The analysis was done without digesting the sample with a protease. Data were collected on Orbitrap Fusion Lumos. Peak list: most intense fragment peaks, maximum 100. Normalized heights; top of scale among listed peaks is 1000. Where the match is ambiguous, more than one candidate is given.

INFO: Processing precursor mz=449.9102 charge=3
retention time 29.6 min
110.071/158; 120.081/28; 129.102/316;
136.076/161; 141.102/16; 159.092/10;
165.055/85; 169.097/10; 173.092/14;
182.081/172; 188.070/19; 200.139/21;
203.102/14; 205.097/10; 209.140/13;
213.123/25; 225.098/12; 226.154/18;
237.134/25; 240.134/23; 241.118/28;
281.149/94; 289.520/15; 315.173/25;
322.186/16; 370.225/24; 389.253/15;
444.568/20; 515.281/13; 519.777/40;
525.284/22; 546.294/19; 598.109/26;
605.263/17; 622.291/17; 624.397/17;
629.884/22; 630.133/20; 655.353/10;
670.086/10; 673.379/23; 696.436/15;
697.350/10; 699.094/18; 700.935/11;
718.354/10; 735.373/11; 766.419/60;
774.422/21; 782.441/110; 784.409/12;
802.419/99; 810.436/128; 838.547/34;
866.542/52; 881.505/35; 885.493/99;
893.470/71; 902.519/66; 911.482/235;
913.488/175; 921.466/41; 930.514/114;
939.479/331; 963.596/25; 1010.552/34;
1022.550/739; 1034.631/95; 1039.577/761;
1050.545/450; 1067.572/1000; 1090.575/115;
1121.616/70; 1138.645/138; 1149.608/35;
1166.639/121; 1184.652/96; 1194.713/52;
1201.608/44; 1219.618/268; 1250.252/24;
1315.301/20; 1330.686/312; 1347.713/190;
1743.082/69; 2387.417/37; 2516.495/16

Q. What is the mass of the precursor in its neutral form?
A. Result 1346.709 Da; calc: (m/z − 1.00728) × 3.

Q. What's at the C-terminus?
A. Y (tyrosine).

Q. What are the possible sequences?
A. {"KELQRQFHVY": 0.99}

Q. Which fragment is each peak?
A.
y1 +Y	182.08
y2 +V	281.15
y8	1090.58
y9 +E	1219.62
b7	930.51
b8 +H	1067.57
b9 +V	1166.64
y9-H2O	1201.61
b2-H2O	240.13
b2-NH3	241.12
b6-NH3	766.42
b7-NH3	913.49
b8-NH3	1050.55
b8-H2O++	525.28
b9-NH3	1149.61
a7	902.52
a8	1039.58
a9	1138.65
prec	1347.71
imm. H	110.07
imm. F	120.08
imm. Y	136.08

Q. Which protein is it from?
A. Cullin-7 (CUL7, Q14999), residues 1312 to 1321.

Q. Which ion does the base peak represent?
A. The ion b8 gives the peak at m/z 1067.572; it corresponds to the first 8 residues (KELQRQFH), charge 1+.

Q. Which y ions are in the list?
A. y1, y2, y8 and y9.

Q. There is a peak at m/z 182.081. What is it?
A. m/z 182.081: y1, the last residue (Y), charge 1+.